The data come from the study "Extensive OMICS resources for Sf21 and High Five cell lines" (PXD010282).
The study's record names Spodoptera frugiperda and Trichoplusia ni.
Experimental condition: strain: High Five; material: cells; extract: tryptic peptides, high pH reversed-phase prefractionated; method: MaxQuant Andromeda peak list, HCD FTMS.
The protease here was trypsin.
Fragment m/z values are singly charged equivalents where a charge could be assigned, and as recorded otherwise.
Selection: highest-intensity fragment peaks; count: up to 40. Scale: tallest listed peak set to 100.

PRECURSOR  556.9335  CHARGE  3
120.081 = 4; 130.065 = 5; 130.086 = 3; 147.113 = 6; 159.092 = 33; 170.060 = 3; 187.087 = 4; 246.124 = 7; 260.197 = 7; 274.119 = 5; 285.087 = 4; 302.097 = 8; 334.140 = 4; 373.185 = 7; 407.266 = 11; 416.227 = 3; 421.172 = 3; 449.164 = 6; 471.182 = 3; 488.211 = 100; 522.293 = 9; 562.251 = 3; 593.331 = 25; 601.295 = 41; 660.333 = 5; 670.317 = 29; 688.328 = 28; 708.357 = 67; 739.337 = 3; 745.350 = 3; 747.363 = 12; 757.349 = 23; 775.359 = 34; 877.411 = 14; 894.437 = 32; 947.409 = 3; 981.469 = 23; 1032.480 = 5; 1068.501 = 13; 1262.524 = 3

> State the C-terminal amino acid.
K (lysine).

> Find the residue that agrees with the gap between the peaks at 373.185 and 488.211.
The separation is 115.026, consistent with aspartate (D) at residue mass 115.027.

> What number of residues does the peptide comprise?
Residue count: 14.

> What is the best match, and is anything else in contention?
RTDDISSWDADFLK [0.99]

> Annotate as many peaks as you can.
| m/z | ion |
|---|---|
| 147.113 | y1 +K |
| 260.197 | y2 +L |
| 407.266 | y3 +F |
| 522.293 | y4 +D |
| 593.331 | y5 +A |
| 708.357 | y6 +D |
| 894.437 | y7 +W |
| 981.469 | y8 +S |
| 1068.501 | y9 +S |
| 373.185 | b3 +RTD |
| 488.211 | b4 +D |
| 601.295 | b5 +I |
| 688.328 | b6 +S |
| 775.359 | b7 +S |
| 1262.524 | b11 |
| 130.086 | y1-NH3 |
| 877.411 | y7-NH3 |
| 471.182 | b4-NH3 |
| 670.317 | b6-H2O |
| 757.349 | b7-H2O |
| 660.333 | a6 |
| 747.363 | a7 |
| 246.124 | SW-CO internal |
| 274.119 | SW internal |
| 302.097 | DAD internal |
| 334.140 | ADF internal |
| 120.081 | imm(F) |
| 159.092 | imm(W) |